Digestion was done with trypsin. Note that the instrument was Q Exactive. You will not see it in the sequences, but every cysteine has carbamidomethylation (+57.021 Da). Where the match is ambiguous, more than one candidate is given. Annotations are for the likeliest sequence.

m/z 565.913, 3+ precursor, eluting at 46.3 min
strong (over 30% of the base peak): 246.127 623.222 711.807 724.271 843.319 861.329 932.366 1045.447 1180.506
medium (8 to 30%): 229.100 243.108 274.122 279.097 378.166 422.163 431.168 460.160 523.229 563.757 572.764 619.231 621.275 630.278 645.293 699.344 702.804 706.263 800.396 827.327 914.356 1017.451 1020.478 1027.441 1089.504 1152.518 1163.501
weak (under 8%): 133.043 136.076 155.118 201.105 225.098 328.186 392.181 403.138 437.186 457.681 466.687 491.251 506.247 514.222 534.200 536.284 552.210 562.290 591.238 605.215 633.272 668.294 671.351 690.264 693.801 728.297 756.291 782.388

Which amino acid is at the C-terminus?
S (serine).

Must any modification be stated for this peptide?
No, none to report.

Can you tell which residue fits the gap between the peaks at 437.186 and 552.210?
Gap: 115.024 | Match: aspartate (D) | Residue mass: 115.027

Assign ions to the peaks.
133.04 (a1+); 136.08 (immonium Y); 225.10 (y2-H2O+); 243.11 (y2+); 246.13 (a2+); 274.12 (b2+); 279.10 (int. YD); 328.19 (int. DVL); 378.17 (int. YDV); 392.18 (int. LYD); 403.14 (y3+); 422.16 (y7-H2O++); 431.17 (y7++); 437.19 (b3+); 457.68 (y8-H2O++); 460.16 (y4+); 466.69 (y8++); 491.25 (int. LYDV); 514.22 (y9-H2O++); 523.23 (y9++); 534.20 (b4-H2O+); 552.21 (b4+); 563.76 (y10-H2O++); 572.76 (y10++); 605.22 (y5-H2O+); 621.28 (y11-H2O++); 623.22 (y5+); 630.28 (y11++); 633.27 (b5-H2O+); 702.80 (y12-H2O++); 706.26 (y6-H2O+); 711.81 (y12++); 724.27 (y6+); 843.32 (y7-H2O+); 861.33 (y7+); 914.36 (y8-H2O+); 932.37 (y8+); 1027.44 (y9-H2O+); 1045.45 (y9+)

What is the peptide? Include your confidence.
CLYDVLAHTYGCHS
ID confidence: 99%

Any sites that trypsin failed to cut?
Missed cleavages: none.

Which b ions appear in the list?
b2, b3 and b4.

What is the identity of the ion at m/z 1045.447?
Ion: y9+. m/z: 1045.447. Corresponds to the last 9 residues (LAHTYGCHS), charge 1+.

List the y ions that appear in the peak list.
y2, y3, y4, y5, y6, y7, y8, y9, y10, y11 and y12.